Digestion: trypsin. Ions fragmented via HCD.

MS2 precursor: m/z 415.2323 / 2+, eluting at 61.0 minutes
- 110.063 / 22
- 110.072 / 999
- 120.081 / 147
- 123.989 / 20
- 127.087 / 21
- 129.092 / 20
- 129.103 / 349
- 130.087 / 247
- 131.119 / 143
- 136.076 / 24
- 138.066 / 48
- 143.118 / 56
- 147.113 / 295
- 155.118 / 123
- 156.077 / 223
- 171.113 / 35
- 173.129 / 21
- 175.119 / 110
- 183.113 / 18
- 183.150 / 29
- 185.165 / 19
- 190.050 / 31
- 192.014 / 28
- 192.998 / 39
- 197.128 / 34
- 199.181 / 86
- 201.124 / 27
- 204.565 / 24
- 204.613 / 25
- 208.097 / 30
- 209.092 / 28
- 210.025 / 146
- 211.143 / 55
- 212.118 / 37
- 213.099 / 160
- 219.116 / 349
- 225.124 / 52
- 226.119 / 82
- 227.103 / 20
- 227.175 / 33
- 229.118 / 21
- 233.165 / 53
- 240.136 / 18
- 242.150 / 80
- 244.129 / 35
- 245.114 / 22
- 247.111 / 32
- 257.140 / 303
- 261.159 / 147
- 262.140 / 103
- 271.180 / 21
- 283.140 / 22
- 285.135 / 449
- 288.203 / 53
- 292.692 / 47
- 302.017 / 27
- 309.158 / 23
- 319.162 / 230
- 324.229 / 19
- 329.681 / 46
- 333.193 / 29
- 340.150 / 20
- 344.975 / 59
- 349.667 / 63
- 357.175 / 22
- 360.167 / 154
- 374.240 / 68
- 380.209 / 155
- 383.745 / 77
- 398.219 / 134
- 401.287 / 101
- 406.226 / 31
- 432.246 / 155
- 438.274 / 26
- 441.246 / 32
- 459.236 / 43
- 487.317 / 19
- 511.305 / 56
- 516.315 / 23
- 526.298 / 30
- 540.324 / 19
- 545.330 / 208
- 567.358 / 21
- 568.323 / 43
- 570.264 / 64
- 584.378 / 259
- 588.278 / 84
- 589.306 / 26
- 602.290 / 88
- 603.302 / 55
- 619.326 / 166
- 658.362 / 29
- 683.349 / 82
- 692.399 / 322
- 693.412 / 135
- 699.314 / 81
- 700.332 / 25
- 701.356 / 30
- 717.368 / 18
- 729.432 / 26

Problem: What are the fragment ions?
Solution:
m/z 147.113: y1+ +K
m/z 262.140: y2+ +D
m/z 319.162: y3+ +G
m/z 432.246: y4+ +L
m/z 545.330: y5+ +L
m/z 692.399: y6+ +F
m/z 285.135: b2+ +HF
m/z 398.219: b3+ +L
m/z 511.305: b4+ +L
m/z 568.323: b5+ +G
m/z 683.349: b6+ +D
m/z 129.103: y1-H2O+
m/z 130.087: y1-NH3+
m/z 244.129: y2-H2O+
m/z 245.114: y2-NH3+
m/z 380.209: b3-H2O+
m/z 257.140: a2+
m/z 406.226: precursor-H2O++
m/z 143.118: internal-LG-CO
m/z 171.113: internal-LG
m/z 199.181: internal-LL-CO
m/z 227.175: internal-LL
m/z 233.165: internal-FL-CO
m/z 261.159: internal-FL
m/z 110.072: imm. H
m/z 120.081: imm. F

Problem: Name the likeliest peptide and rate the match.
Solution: HFLLGDK, probability 99%